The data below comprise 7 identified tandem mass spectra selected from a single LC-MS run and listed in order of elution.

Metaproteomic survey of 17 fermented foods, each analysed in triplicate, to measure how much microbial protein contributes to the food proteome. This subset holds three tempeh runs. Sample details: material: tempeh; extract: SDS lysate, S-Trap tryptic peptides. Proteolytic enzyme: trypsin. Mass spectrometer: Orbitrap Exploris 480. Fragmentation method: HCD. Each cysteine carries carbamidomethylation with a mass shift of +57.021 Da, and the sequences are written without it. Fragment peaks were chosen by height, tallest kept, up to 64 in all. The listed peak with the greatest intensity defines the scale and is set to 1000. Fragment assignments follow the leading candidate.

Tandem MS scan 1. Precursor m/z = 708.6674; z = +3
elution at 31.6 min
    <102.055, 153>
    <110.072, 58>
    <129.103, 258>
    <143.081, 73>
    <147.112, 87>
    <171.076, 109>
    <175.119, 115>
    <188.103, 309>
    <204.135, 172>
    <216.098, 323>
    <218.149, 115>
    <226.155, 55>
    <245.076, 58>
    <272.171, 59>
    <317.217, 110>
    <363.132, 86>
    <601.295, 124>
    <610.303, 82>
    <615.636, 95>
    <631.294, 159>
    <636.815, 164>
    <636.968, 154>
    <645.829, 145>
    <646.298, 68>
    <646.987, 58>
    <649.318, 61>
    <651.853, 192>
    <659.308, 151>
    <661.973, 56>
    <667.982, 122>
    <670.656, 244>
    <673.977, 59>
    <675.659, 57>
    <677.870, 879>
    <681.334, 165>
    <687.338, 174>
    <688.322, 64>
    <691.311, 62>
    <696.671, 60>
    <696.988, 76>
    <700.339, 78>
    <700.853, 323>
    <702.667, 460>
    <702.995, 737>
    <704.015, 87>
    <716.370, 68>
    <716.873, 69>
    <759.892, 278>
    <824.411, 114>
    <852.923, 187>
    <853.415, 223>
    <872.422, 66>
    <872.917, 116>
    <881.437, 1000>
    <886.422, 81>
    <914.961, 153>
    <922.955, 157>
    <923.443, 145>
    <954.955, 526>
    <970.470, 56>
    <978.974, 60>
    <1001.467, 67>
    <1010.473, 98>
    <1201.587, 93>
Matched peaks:
m/z 102.06: imm E
m/z 129.10: y1-H2O
m/z 147.11: y1
m/z 188.10: a2
m/z 204.14: y2
m/z 216.10: b2
m/z 317.22: y3
m/z 363.13: b3
m/z 636.97: y20+++
m/z 651.85: y14++
m/z 670.66: y21+++
m/z 687.34: precursor-CH4SO+++
m/z 702.67: precursor-H2O+++
m/z 703.00: precursor-NH3+++
m/z 716.37: y15++
m/z 716.87: y15++ isotope
m/z 759.89: y16++
m/z 824.41: y17++
m/z 852.92: y18++
m/z 872.42: y19-H2O++
m/z 872.92: y19-NH3++
m/z 881.44: y19++
m/z 922.96: y20-CH4SO++
m/z 954.96: y20++
What it could be:
1) NTM[Oxidation]GGESEGGGGKEEGKSVIGK | 90%
Theoretical neutral mass: 2122.9801 Da
Explained intensity: 56%

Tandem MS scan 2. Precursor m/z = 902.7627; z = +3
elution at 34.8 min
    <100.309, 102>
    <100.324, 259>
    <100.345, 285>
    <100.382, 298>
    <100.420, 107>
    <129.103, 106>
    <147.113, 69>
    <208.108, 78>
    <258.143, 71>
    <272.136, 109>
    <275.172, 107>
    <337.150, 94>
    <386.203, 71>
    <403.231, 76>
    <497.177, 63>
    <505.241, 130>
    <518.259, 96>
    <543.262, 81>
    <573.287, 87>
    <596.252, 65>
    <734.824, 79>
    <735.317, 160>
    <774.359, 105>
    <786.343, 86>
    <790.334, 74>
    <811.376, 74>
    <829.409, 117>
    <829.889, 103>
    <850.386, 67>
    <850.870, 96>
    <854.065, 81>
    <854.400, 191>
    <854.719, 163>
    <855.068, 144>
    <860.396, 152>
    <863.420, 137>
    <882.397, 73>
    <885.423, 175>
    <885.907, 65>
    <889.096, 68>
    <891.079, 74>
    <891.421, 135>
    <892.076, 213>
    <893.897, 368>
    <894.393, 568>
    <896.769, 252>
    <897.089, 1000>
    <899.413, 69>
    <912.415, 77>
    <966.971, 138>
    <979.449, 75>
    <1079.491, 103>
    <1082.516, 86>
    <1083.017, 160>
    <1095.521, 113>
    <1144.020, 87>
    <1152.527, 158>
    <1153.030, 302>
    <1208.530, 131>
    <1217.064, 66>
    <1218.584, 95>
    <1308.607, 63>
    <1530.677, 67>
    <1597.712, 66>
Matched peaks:
m/z 129.10: y1-H2O
m/z 147.11: y1
m/z 258.14: y2-NH3
m/z 272.14: b2
m/z 275.17: y2
m/z 337.15: b5-NH3++
m/z 386.20: y3-NH3
m/z 403.23: y3
m/z 518.26: y4
m/z 543.26: b4
m/z 573.29: b10++
m/z 829.41: b14++
m/z 894.39: y7-H2O
m/z 896.77: precursor-H2O+++
m/z 897.09: precursor-NH3+++
m/z 912.42: y7
m/z 1082.52: y18++
m/z 1083.02: y18++ isotope
m/z 1144.02: b19-NH3++
m/z 1152.53: b19++
m/z 1153.03: b19++ isotope
What it could be:
1) RDRDFGVVAEQQQQHHQEDQQK | 90%
Theoretical neutral mass: 2705.2655 Da
Explained intensity: 42%

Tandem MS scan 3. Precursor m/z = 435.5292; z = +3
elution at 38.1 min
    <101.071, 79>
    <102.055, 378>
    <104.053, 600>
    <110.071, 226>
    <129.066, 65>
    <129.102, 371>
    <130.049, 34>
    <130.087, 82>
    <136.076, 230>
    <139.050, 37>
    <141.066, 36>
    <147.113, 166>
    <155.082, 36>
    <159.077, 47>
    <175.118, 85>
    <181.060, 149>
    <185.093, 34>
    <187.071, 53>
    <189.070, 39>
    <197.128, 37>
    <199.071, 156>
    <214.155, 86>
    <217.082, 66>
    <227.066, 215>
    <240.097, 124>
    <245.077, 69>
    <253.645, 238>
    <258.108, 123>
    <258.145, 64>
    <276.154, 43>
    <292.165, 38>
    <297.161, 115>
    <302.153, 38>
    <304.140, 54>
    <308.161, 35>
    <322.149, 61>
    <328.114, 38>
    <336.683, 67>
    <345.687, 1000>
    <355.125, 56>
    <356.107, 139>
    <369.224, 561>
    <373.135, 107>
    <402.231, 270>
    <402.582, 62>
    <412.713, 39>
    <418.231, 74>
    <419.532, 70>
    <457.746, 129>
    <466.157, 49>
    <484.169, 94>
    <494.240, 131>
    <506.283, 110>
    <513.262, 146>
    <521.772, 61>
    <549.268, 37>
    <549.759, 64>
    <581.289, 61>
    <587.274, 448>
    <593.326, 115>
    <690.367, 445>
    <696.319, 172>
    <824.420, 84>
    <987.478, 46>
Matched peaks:
m/z 102.06: imm E
m/z 104.05: imm M
m/z 129.10: y1-H2O
m/z 130.09: y1-NH3
m/z 136.08: imm Y
m/z 147.11: y1
m/z 189.07: b2
m/z 258.15: y2-H2O
m/z 276.15: y2
m/z 412.71: y7++
m/z 418.23: y4
m/z 494.24: y8++
m/z 549.76: y9-H2O++
m/z 581.29: y5
m/z 587.27: y10++
m/z 696.32: y6
m/z 824.42: y7
m/z 987.48: y8
What it could be:
1) MGEYKDYAAEK | 90%
Theoretical neutral mass: 1303.5755 Da
Explained intensity: 34%

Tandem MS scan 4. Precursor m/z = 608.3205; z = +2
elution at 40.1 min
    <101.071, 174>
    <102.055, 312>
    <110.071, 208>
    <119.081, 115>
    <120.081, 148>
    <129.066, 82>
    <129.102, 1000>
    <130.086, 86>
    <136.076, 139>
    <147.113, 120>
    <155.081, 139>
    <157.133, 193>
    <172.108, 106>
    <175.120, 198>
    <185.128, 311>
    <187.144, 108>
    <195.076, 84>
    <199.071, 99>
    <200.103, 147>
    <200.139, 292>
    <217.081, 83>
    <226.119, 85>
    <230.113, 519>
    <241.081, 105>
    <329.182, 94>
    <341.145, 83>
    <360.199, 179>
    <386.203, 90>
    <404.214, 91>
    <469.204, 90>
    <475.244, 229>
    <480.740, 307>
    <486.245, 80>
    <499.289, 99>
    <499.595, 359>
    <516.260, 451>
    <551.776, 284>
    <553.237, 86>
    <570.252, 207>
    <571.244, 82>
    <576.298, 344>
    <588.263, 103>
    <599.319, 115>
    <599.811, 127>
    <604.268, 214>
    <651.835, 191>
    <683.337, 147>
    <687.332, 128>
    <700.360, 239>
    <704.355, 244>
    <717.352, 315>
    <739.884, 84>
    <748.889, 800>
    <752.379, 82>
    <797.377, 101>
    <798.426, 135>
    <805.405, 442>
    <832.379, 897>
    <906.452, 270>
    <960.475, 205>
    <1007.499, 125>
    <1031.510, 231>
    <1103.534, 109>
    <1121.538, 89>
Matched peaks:
m/z 102.06: imm E
m/z 157.13: a2
m/z 175.12: y1
m/z 185.13: b2
m/z 360.20: y3
m/z 386.20: int. AAKD
m/z 480.74: y8++
m/z 499.29: b5
m/z 516.26: y9++
m/z 551.78: y10++
m/z 599.32: precursor-H2O++
m/z 599.81: precursor-NH3++
m/z 604.27: y5
m/z 717.35: y6
m/z 832.38: y7
m/z 960.48: y8
m/z 1031.51: y9
What it could be:
1) LAAKDLEDANR | 99%
Theoretical neutral mass: 1214.6255 Da
Explained intensity: 34%
Probably mixed in: QAASETLNTTTQTAQEK [z=3] - y1 147.11, b2 200.10, y3 404.21, y5 576.30, b6 588.26, y6 704.36, y7 805.41, y8 906.45, y9 1007.50, y10 1121.54

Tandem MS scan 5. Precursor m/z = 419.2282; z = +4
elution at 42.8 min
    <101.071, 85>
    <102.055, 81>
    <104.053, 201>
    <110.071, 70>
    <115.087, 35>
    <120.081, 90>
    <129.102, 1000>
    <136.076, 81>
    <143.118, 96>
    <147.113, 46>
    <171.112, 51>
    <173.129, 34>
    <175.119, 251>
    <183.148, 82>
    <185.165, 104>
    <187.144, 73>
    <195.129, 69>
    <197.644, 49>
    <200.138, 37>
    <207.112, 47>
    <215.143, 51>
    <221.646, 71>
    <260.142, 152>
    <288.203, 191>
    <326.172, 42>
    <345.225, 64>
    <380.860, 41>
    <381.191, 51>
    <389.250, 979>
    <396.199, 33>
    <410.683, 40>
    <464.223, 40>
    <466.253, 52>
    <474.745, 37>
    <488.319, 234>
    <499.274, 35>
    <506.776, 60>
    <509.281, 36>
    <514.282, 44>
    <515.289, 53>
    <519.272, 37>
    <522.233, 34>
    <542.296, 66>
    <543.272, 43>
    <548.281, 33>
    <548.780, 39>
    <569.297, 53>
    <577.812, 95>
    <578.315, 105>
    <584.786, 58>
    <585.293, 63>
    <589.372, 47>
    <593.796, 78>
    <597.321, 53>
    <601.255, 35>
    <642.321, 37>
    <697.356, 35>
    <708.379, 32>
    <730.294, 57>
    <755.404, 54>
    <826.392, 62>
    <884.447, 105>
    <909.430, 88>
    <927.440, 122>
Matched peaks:
m/z 101.07: imm Q
m/z 102.06: imm E
m/z 104.05: imm M
m/z 175.12: y1
m/z 195.13: y3++
m/z 260.14: b2
m/z 288.20: y2
m/z 326.17: int. PID
m/z 389.25: y3
m/z 396.20: b10+++
m/z 488.32: y4
m/z 543.27: b9++
m/z 569.30: int. PIDDK
m/z 584.79: b10-H2O++
m/z 585.29: b10-H2O++ isotope
m/z 589.37: y5
m/z 593.80: b10++
m/z 697.36: int. PIDDKQ
What it could be:
1) MKPIDDKQETVTIR | 90%
Theoretical neutral mass: 1672.8818 Da
Explained intensity: 43%

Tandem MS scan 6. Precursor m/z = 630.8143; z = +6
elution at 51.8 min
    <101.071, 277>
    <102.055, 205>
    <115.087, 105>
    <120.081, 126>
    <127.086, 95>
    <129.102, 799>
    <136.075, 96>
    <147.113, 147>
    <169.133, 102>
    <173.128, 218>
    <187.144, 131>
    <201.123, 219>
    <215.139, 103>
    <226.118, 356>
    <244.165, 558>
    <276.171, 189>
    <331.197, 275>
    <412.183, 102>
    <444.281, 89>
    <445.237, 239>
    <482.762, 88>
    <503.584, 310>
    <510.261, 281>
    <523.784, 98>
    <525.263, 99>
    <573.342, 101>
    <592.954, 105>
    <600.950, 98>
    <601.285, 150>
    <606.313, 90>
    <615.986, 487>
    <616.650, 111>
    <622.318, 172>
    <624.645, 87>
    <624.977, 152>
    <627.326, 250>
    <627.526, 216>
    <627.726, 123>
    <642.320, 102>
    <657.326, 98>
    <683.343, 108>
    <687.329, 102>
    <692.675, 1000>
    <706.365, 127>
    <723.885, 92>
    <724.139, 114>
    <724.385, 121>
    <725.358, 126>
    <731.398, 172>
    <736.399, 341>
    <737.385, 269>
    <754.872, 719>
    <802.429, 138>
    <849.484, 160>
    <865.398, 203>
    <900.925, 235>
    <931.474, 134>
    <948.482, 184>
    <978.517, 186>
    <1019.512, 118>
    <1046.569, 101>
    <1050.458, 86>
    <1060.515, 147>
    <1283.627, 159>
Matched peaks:
m/z 101.07: imm Q
m/z 102.06: imm E
m/z 120.08: imm F
m/z 129.10: y1-H2O
m/z 136.08: imm Y
m/z 147.11: y1
m/z 276.17: b2
m/z 445.24: y4
m/z 503.58: y13+++
m/z 606.31: b10++
m/z 642.32: y11++
m/z 683.34: b12++
m/z 692.68: b18+++
m/z 736.40: y6
m/z 754.87: y13++
m/z 948.48: y8
m/z 1283.63: y11
What it could be:
1) KFPPQQQQTQPGKEHAMNPVPQFTSPDYKPSNK | 90%
Theoretical neutral mass: 3778.8526 Da
Explained intensity: 40%

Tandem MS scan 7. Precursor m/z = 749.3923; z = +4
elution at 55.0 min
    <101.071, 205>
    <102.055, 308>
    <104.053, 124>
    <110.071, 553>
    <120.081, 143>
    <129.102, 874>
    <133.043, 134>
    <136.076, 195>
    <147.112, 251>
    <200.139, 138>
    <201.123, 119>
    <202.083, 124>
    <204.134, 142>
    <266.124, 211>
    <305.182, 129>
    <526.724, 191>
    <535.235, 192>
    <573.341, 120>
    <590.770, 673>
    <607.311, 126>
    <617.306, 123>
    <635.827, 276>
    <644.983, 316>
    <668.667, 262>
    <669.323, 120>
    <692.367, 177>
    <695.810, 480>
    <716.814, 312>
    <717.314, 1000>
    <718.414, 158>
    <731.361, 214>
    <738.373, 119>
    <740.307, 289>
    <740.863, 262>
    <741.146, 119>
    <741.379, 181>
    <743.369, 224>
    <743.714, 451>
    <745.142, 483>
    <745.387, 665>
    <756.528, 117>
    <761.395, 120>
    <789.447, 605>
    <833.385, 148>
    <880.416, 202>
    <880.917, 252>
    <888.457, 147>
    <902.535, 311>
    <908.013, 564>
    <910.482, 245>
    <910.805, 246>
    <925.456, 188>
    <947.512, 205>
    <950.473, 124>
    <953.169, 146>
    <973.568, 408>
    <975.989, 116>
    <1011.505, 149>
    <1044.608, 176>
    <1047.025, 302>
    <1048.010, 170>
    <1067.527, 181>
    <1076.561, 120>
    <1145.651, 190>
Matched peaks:
m/z 101.07: imm Q
m/z 102.06: imm E
m/z 110.07: imm H
m/z 129.10: y1-H2O
m/z 147.11: y1
m/z 200.14: y2-H2O
m/z 201.12: y2-NH3
m/z 266.12: b2
m/z 305.18: y3
m/z 526.72: b9++
m/z 590.77: b10++
m/z 617.31: b17+++
m/z 718.41: y7
m/z 745.14: precursor-NH3++++
m/z 745.39: precursor-NH3++++ isotope
m/z 789.45: y8
m/z 833.39: b15++
m/z 902.54: y9
m/z 908.01: y19++
m/z 910.48: y27+++
m/z 925.46: b17++
m/z 953.17: y28+++
m/z 973.57: y10
m/z 975.99: b18++
m/z 1011.51: b19++
m/z 1044.61: y11
m/z 1047.03: b20++
m/z 1145.65: y12
What it could be:
1) HQEENKGNDKPSTISLATAAIADKAVSAK | 90%
Theoretical neutral mass: 2993.5418 Da
Explained intensity: 52%